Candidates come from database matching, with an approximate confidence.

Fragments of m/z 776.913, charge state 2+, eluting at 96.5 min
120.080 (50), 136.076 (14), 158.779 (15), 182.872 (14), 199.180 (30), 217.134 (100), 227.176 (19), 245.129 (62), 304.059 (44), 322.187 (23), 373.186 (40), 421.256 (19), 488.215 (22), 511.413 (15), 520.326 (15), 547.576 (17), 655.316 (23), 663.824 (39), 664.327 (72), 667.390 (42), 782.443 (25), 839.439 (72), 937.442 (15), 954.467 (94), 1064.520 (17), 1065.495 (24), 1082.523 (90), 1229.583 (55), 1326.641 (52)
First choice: LLPFQDGDFVVFR
ID confidence: 0.99
Modifications: none; Chemical formula: C75H109N17O19; Theoretical neutral mass: 1551.8086 Da; Explained intensity: 81%; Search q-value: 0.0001
Matched peaks:
120.080 50 F immonium
136.076 14 n/a
158.779 15 n/a
182.872 14 n/a
199.180 30 a2
217.134 100 internal PF-CO
227.176 19 b2
245.129 62 internal PF
304.059 44 n/a
322.187 23 y2
373.186 40 internal PFQ
421.256 19 y3
488.215 22 internal PFQD
511.413 15 n/a
520.326 15 y4
547.576 17 n/a
655.316 23 y11-NH3++
663.824 39 y11++
664.327 72 n/a
667.390 42 y5
782.443 25 n/a
839.439 72 y7
937.442 15 y8-NH3
954.467 94 y8
1064.520 17 y9-H2O
1065.495 24 y9-NH3
1082.523 90 y9
1229.583 55 y10
1326.641 52 y11

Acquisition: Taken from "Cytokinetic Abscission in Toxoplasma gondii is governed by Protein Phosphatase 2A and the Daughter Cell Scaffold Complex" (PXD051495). Sample organism: Toxoplasma gondii. Enzyme used for proteolysis: trypsin. Instrument of acquisition: Q Exactive HF.